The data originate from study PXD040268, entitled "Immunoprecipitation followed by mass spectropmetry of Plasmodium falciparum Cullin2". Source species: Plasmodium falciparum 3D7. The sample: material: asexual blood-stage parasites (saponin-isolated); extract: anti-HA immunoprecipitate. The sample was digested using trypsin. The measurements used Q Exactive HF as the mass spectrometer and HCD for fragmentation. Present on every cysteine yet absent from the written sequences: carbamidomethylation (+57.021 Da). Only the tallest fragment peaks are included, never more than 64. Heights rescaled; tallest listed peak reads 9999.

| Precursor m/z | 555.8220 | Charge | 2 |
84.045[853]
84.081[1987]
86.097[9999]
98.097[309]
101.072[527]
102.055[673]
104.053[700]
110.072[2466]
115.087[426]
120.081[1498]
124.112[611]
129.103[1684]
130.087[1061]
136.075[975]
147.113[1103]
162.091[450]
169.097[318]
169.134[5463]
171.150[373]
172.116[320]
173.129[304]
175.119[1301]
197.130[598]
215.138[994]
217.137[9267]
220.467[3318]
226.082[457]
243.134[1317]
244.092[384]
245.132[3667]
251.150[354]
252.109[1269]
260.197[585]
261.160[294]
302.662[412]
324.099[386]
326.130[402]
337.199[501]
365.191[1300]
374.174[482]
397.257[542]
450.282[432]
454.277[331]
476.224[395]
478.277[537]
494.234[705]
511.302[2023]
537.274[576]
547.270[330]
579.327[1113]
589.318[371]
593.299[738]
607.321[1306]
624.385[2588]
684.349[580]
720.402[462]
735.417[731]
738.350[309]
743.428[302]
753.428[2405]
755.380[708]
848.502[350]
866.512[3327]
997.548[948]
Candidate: IMIEIGGHIK [99%]
Mods: none | Precursor error: +2.5 ppm | Bonds covered: 9 of 9 | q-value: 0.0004 | Protein match: L-lactate dehydrogenase (PF3D7_1324900, Q76NM3) | Protein positions: 105-114 | Taxon: Plasmodium falciparum | Neutral mass: 1109.629 Da
Assignments: 84.05 Imm-E-H2O | 84.08 Imm-K-NH3 | 86.10 Imm-L/I | 102.06 Imm-E | 104.05 Imm-M | 110.07 Imm-H | 129.10 y1-H2O | 130.09 y1-NH3 | 147.11 y1 | 215.14 int(IE-CO) | 217.14 a2 | 243.13 int(IE) | 245.13 b2 | 251.15 int(HI) | 252.11 int(GGH) | 260.20 y2 | 365.19 int(IGGH) | 374.17 int(MIE) | 397.26 y3 | 454.28 y4 | 511.30 y5 | 624.39 y6 | 735.42 y7-H2O | 753.43 y7 | 848.50 y8-H2O | 866.51 y8 | 997.55 y9